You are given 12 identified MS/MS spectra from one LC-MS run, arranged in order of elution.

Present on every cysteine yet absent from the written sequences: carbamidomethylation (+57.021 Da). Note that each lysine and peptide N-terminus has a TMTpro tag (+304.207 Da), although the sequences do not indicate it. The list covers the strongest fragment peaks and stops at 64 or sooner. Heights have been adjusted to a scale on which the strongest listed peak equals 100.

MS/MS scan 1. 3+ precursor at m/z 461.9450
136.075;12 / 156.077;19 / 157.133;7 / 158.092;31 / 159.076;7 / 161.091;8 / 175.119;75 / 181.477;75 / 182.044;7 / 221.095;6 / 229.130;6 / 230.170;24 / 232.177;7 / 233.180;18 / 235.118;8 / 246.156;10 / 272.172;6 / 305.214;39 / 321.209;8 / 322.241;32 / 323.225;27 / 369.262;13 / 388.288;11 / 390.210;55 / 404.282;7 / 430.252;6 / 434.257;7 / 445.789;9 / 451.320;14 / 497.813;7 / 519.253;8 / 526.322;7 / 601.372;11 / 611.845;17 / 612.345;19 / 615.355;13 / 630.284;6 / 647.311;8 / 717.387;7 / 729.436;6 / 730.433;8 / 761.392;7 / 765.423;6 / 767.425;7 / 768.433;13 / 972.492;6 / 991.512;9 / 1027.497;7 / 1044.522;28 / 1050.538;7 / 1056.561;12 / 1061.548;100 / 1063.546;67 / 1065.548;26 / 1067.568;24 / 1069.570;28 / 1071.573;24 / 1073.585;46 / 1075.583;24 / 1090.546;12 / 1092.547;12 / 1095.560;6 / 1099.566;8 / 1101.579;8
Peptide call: KQEGSAR (99%)
Peak assignments:
y1-NH3 158.092
y1 175.119
y2-NH3 229.130
y2 246.156
cleaved tag 305.214
b1(2+) 369.262
y4 390.210
b3(2+) 497.813
y5 519.253
b4(2+) 526.322
y6-NH3 630.284
y6 647.311

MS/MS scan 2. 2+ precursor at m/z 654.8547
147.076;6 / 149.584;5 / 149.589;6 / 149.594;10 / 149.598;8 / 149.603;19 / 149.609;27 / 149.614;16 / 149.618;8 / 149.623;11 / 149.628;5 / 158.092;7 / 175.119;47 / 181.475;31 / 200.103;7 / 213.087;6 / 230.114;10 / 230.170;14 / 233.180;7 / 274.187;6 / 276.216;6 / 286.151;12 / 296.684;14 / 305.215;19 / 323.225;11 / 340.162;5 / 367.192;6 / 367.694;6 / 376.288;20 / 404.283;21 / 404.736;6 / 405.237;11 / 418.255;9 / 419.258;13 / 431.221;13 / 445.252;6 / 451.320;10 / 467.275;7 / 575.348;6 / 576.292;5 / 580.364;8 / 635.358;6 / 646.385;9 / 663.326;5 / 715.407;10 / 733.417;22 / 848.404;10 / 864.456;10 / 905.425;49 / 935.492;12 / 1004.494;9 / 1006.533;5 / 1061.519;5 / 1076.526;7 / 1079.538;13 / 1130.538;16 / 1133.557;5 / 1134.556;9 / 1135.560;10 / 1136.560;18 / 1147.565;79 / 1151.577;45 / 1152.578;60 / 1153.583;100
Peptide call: VGGGASMAAQR (99%)
Peak assignments:
y1-NH3 158.092
y1 175.119
y2-NH3 286.151
cleaved tag 305.215
a1 376.288
b1 404.283
y4 445.252
b4 575.348
y5 576.292
b5 646.385
y6 663.326
b6-H2O 715.407
b6 733.417
y9 848.404
b7 864.456
y10 905.425
b8 935.492
b9 1006.533

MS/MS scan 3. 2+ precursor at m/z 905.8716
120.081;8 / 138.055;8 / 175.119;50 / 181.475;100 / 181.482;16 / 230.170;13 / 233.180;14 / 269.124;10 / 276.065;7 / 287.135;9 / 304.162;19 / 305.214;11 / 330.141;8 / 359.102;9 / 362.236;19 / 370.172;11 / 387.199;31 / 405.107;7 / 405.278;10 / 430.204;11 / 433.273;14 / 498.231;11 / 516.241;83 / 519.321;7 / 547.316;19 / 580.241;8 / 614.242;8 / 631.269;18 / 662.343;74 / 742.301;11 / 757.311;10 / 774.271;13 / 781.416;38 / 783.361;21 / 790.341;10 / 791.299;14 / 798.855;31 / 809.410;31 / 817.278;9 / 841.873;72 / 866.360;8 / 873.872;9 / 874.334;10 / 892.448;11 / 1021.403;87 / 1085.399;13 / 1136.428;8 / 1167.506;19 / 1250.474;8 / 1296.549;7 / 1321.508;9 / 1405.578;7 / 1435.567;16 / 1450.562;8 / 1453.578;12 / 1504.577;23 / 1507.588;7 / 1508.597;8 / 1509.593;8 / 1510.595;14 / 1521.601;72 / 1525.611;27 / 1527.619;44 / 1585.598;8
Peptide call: GANDFM(+15.99)CDEM(+15.99)ER (99%)
Peak assignments:
immonium F 120.081
y1 175.119
y2-NH3 287.135
y2 304.162
cleaved tag 305.214
b1 362.236
y3-CH4SO 387.199
internal CDE 405.107
a2 405.278
b2 433.273
y4-CH4SO 516.241
a3 519.321
b3 547.316
y4 580.241
y5-CH4SO 631.269
b4 662.343
a5 781.416
y6-CH4SO 791.299
b5 809.410
precursor-CH4SO(2+) 873.872
b6-CH4SO 892.448
y8-CH4SO 1085.399
b8-CH4SO 1167.506
b9-CH4SO 1296.549
b10 1507.588
b10 iso1 1508.597
b10 iso2 1509.593
b10 iso3 1510.595

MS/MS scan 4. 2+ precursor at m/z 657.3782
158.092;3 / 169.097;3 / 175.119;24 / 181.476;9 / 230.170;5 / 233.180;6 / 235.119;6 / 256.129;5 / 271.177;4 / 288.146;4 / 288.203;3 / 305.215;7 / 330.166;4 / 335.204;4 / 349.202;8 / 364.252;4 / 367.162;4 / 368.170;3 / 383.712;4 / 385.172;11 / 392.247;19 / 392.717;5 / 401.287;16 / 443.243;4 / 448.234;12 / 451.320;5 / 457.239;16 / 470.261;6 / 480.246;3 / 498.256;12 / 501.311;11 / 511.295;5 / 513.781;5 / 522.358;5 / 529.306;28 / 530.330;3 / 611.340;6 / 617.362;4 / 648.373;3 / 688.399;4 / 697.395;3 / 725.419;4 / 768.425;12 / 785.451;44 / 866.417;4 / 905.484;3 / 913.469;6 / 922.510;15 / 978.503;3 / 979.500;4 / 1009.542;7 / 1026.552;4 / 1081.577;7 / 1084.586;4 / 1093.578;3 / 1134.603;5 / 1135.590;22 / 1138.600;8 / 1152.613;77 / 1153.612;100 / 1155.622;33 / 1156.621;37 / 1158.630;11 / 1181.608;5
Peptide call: SHPASELLR (99%)
Peak assignments:
y1-NH3 158.092
y1 175.119
internal PAS 256.129
y2-NH3 271.177
y2 288.203
cleaved tag 305.215
internal SEL 330.166
b4(2+) 349.202
a1 364.252
b5-H2O(2+) 383.712
internal PASE 385.172
b1 392.247
b5(2+) 392.717
y3 401.287
b6-H2O(2+) 448.234
b6(2+) 457.239
internal PASEL 498.256
a2 501.311
b2-H2O 511.295
b7(2+) 513.781
b2 529.306
y4 530.330
internal PASELL 611.340
y5 617.362
precursor-H2O(2+) 648.373
y6 688.399
b4 697.395
y7-NH3 768.425
y7 785.451
y8-NH3 905.484
b6 913.469
y8 922.510
b7 1026.552

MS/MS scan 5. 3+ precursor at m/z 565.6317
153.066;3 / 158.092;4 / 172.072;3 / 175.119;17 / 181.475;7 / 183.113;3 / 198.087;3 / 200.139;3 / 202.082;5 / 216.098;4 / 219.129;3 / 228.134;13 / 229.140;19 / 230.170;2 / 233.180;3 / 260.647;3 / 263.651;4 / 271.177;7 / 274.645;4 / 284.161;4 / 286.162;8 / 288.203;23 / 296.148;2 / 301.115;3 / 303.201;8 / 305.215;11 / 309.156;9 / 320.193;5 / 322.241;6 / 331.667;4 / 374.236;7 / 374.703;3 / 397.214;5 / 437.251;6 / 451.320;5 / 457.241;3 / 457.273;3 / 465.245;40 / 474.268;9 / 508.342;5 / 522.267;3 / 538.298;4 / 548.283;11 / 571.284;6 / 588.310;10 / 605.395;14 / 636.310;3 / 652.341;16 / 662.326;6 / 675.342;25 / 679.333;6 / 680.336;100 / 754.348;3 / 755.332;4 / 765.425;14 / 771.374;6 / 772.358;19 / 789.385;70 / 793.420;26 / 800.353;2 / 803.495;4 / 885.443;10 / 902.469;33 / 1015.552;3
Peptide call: CTNILNSNGELR (99%)
Peak assignments:
y1-NH3 158.092
internal NG 172.072
y1 175.119
internal TN-H2O 198.087
internal NI-CO 200.139
internal NS 202.082
internal TN 216.098
internal NI 228.134
y2-NH3 271.177
y2 288.203
internal NGE 301.115
cleaved tag 305.215
a1 437.251
y4-NH3 457.241
b1 465.245
y4 474.268
a2 538.298
b2-H2O 548.283
y5-NH3 571.284
y5 588.310
a3 652.341
b3-H2O 662.326
y6 675.342
b3 680.336
a4 765.425
y7-H2O 771.374
y7-NH3 772.358
y7 789.385
b4 793.420
y8-NH3 885.443
y8 902.469
y9 1015.552

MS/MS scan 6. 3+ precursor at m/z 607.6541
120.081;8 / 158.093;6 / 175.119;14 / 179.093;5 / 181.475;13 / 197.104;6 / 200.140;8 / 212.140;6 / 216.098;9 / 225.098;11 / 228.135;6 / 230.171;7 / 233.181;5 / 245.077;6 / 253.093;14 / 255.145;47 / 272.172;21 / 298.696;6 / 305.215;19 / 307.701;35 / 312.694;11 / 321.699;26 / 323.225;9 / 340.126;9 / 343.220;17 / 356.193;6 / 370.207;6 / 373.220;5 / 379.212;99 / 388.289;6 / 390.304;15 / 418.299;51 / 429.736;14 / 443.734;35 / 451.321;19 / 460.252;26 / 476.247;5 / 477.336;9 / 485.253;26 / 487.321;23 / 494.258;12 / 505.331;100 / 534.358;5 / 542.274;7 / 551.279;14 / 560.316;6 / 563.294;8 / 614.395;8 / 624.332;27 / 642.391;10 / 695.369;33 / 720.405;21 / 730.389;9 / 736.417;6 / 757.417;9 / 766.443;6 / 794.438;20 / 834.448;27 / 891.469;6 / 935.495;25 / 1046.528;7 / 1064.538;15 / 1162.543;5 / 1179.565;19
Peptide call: LSHDETNIFSTPR (99%)
Peak assignments:
immonium F 120.081
y1-NH3 158.093
y1 175.119
internal SH-CO 197.104
internal NI-CO 200.140
internal TN 216.098
internal SH 225.098
internal NI 228.135
internal DE 245.077
internal HD 253.093
y2-NH3 255.145
y2 272.172
cleaved tag 305.215
b3-H2O(2+) 312.694
b3(2+) 321.699
internal SHD 340.126
y3-NH3 356.193
b4-H2O(2+) 370.207
y3 373.220
b4(2+) 379.212
a1 390.304
b1 418.299
b5(2+) 443.734
y4 460.252
internal TNIF 476.247
a2 477.336
b6-H2O(2+) 485.253
b2-H2O 487.321
b6(2+) 494.258
b2 505.331
b7-H2O(2+) 542.274
b7(2+) 551.279
a3 614.395
b3 642.391
y6 720.405
b4 757.417
y7 834.448
y8 935.495
y9-H2O 1046.528
y9 1064.538
y10-NH3 1162.543
y10 1179.565

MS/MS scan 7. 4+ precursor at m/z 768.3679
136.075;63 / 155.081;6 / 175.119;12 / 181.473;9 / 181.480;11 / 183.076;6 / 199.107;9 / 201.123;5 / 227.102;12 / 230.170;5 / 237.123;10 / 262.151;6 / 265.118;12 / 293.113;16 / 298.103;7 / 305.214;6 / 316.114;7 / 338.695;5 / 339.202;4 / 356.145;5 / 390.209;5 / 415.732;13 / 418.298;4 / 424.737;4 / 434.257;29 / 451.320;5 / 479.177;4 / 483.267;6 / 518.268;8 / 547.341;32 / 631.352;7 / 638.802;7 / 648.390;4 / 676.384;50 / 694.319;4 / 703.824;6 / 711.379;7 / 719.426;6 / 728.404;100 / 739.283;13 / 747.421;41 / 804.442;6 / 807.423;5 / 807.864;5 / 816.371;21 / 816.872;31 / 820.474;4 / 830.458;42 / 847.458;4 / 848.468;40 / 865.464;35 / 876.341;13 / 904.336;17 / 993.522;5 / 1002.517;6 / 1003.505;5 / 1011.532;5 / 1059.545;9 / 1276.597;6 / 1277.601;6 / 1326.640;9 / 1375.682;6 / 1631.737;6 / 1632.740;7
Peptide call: EIEATYEADIPEEGCGHHPLQQSR (99%)
Peak assignments:
immonium Y 136.075
y1 175.119
internal PE-CO 199.107
internal PE 227.102
internal TY-CO 237.123
y2 262.151
internal TY 265.118
internal YE 293.113
internal EAD-H2O 298.103
cleaved tag 305.214
internal EAD 316.114
internal PLQ 339.202
internal PEE 356.145
y3 390.209
b1 434.257
internal YEAD 479.177
y4 518.268
b2 547.341
y5 631.352
y11(2+) 638.802
a3 648.390
b3 676.384
y12-H2O(2+) 694.319
y6-NH3 711.379
a4 719.426
y6 728.404
b4 747.421
y14-NH3(2+) 807.864
y14(2+) 816.371
y14(2+) iso1 816.872
a5 820.474
b5-H2O 830.458
y7-H2O 847.458
b5 848.468
y7 865.464
b6-H2O 993.522
y8 1002.517
b6 1011.532
y9 1059.545
y11 1276.597
y11 iso1 1277.601
b9 1326.640
y14 1631.737
y14 iso1 1632.740

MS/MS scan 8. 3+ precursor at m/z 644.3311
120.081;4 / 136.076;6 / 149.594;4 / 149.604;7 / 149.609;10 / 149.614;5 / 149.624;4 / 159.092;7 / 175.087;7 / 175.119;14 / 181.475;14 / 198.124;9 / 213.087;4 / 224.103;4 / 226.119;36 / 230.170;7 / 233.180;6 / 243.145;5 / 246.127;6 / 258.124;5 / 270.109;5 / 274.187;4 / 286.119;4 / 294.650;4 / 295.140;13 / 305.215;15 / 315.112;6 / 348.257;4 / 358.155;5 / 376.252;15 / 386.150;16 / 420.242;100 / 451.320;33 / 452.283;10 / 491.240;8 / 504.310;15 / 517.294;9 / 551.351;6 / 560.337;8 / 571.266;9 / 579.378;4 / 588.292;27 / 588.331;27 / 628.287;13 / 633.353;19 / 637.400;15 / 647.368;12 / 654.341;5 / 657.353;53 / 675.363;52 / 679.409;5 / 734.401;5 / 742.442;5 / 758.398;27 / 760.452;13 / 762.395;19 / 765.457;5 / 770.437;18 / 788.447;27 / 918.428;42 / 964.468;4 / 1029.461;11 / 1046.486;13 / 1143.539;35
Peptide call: DPASLPQCLGPGCVR (99%)
Peak assignments:
y1 175.119
internal PQ-CO 198.124
internal PQ 226.119
y2 274.187
y5(2+) 294.650
cleaved tag 305.215
internal PGC 315.112
internal PQC 386.150
b1 420.242
y4 491.240
b2 517.294
a3 560.337
y5-NH3 571.266
y5 588.292
b3 588.331
y6-NH3 628.287
a4 647.368
b4-H2O 657.353
b4 675.363
y7 758.398
a5 760.452
b5-H2O 770.437
b5 788.447
y8 918.428
y9-NH3 1029.461
y9 1046.486
y10 1143.539

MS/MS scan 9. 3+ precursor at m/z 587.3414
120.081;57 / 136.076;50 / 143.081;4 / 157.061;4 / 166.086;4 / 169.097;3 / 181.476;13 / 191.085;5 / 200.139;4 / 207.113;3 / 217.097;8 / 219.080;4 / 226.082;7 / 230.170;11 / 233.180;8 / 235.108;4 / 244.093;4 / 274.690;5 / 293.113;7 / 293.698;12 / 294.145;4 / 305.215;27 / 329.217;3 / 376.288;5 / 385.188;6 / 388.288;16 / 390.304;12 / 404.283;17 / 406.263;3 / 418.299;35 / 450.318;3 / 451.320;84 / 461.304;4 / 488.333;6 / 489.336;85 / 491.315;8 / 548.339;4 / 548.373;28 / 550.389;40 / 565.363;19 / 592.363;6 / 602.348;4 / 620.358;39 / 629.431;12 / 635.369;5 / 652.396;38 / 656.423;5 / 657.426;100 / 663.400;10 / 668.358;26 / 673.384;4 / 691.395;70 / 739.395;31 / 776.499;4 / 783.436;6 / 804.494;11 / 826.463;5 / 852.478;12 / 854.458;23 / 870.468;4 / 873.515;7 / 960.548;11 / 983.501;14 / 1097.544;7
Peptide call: VSEAYENLVK (99%)
Peak assignments:
immonium Y 136.076
cleaved tag 305.215
a1 376.288
b1 404.283
y1 451.320
b2 491.315
y2 550.389
a3 592.363
b3-H2O 602.348
b3 620.358
a4 663.400
b4-H2O 673.384
b4 691.395
a5 826.463
b5 854.458
b6 983.501
b7 1097.544

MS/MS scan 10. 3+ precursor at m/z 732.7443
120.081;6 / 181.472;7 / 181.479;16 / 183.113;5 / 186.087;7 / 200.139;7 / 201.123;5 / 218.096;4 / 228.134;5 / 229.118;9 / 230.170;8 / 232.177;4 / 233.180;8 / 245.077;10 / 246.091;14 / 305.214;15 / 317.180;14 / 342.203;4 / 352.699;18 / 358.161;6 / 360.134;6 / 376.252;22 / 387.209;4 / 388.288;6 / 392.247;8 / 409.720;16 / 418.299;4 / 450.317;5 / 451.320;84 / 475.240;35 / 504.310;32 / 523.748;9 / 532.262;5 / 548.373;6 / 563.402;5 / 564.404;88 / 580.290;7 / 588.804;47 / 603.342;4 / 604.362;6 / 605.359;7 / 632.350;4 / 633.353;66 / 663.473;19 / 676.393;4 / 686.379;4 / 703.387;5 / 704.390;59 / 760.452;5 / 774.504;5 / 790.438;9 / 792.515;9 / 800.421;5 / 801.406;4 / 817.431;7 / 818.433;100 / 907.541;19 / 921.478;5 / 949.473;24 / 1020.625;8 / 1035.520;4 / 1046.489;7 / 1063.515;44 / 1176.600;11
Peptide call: AQEANMNLLDEVLK (99%)
Peak assignments:
internal AN 186.087
internal NL-CO 200.139
internal LD-CO 201.123
internal NM-CO 218.096
internal NL 228.134
internal LD 229.118
internal DE 245.077
internal NM 246.091
cleaved tag 305.214
internal LLD 342.203
internal LDE 358.161
internal NMN 360.134
b1 376.252
y1 451.320
b2 504.310
y2 564.404
a3 605.359
b3 633.353
y3 663.473
a4 676.393
b4-H2O 686.379
b4 704.390
y4-H2O 774.504
a5 790.438
y4 792.515
b5-H2O 800.421
b5-NH3 801.406
b5 818.433
y5 907.541
a6 921.478
b6 949.473
y6 1020.625
a7 1035.520
b7-NH3 1046.489
b7 1063.515
b8 1176.600

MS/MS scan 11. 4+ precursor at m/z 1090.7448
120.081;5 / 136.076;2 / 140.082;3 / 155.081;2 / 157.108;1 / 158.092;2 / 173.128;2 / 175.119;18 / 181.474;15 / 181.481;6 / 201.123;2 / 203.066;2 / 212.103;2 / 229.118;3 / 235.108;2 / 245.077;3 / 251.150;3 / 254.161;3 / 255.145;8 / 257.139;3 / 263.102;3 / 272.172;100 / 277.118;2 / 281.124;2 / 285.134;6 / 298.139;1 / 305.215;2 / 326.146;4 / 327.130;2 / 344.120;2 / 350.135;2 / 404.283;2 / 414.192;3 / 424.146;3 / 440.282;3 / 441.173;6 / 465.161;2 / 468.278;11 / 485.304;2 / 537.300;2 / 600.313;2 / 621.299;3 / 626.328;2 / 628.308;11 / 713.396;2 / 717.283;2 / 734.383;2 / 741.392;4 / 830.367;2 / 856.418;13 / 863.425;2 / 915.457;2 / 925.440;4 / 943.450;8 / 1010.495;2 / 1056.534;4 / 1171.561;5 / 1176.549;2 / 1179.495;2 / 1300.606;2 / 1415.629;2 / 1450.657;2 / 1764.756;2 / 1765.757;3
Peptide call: YCLDSLDEDSFDIIHFFGNETSPGGNDFEIYADPR (99%)
Peak assignments:
immonium F 120.081
immonium Y 136.076
internal PG 155.081
y1-H2O 157.108
y1-NH3 158.092
internal SL-CO 173.128
y1 175.119
internal SL 201.123
internal DS 203.066
internal PGG 212.103
internal LD 229.118
internal SF 235.108
internal DE 245.077
internal IH 251.150
y2-H2O 254.161
y2-NH3 255.145
internal HF-CO 257.139
internal FD 263.102
y2 272.172
internal FE 277.118
internal HF 285.134
cleaved tag 305.215
internal PGGN 326.146
internal GGND 344.120
internal DSF 350.135
a1 440.282
internal PGGND 441.173
internal DSFD 465.161
b1 468.278
a2 600.313
y5 621.299
b2 628.308
a3 713.396
y6 734.383
b3 741.392
b4 856.418
y7 863.425
a5 915.457
b5-H2O 925.440
b5 943.450
y8 1010.495
b6 1056.534
b7 1171.561
b8 1300.606
b9 1415.629
y13 1450.657
b12 1764.756
b12 iso1 1765.757

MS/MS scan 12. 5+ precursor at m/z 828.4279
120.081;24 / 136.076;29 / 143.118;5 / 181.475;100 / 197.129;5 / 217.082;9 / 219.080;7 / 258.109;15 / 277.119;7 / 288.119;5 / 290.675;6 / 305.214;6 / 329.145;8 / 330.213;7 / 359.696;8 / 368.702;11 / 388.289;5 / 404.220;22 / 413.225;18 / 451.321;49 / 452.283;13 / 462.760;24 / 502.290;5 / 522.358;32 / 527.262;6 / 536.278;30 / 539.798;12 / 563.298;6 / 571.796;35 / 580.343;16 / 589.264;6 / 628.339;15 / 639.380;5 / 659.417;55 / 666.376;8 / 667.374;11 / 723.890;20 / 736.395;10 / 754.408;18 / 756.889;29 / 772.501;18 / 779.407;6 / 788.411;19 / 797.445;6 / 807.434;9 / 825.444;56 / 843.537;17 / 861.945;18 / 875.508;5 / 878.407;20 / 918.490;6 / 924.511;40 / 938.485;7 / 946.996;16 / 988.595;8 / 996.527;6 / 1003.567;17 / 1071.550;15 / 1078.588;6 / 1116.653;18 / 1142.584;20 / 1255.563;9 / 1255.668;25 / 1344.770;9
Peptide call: FQSSAVM(+15.99)ALQEASEAYLVGLFEDTNLCAIHAK (99%)
Peak assignments:
immonium F 120.081
immonium Y 136.076
internal SE 217.082
internal M(+15.99)A 219.080
internal QE 258.109
internal FE 277.119
internal EAS 288.119
cleaved tag 305.214
internal QEA 329.145
y3(2+) 330.213
y1 451.321
b1 452.283
y6(2+) 502.290
y2 522.358
b2 580.343
a3 639.380
y3 659.417
y9(2+) 666.376
b3 667.374
y10(2+) 723.890
b4-H2O 736.395
b4 754.408
y4 772.501
y11-H2O(2+) 779.407
y11(2+) 788.411
a5 797.445
b5-H2O 807.434
b5 825.444
y5 843.537
y12(2+) 861.945
y13(2+) 918.490
b6 924.511
y14-NH3(2+) 938.485
y14(2+) 946.996
y15(2+) 996.527
y6 1003.567
b7 1071.550
b8-CH4SO 1078.588
y7 1116.653
b8 1142.584
b9 1255.668

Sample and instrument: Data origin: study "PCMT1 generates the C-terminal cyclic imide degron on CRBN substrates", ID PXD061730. Species listed for the study: Homo sapiens and Mus musculus. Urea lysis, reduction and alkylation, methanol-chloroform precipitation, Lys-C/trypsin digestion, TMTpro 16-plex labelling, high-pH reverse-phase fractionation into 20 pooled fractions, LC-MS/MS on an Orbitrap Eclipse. Digest: trypsin. Note that the data were acquired on Orbitrap Eclipse with HCD fragmentation.